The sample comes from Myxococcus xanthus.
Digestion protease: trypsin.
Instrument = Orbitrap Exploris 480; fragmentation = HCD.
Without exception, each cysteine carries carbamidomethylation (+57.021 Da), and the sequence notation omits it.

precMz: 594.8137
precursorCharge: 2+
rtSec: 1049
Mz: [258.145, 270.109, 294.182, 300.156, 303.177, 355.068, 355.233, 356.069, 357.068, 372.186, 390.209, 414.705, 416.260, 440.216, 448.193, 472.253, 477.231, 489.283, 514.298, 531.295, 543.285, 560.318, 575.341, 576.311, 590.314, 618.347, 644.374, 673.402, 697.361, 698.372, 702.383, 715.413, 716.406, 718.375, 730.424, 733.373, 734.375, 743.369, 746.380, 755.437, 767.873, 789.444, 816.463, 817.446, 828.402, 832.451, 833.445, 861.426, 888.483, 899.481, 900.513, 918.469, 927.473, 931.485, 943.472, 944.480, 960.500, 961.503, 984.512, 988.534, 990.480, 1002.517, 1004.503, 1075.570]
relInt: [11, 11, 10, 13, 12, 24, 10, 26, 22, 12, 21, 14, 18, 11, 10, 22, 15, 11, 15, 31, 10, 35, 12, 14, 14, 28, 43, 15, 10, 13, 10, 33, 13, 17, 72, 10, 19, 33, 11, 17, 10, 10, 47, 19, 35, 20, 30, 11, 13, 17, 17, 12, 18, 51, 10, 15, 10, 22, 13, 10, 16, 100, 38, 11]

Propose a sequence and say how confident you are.
SVADTAIDLQR - 99%

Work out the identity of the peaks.
303.177 y2, 416.260 y3, 531.295 y4, 644.374 y5, 715.413 y6, 816.463 y7, 931.485 y8, 1002.517 y9, 258.145 b3, 698.372 y6-17, 984.512 y9-18, 300.156 int. AID
Probable second peptide in the scan: LLQVDPSTVSK, charge 2, m/z 593.84; its peaks: 355.233 b3, 618.347 y6, 733.373 y7, 960.500 y9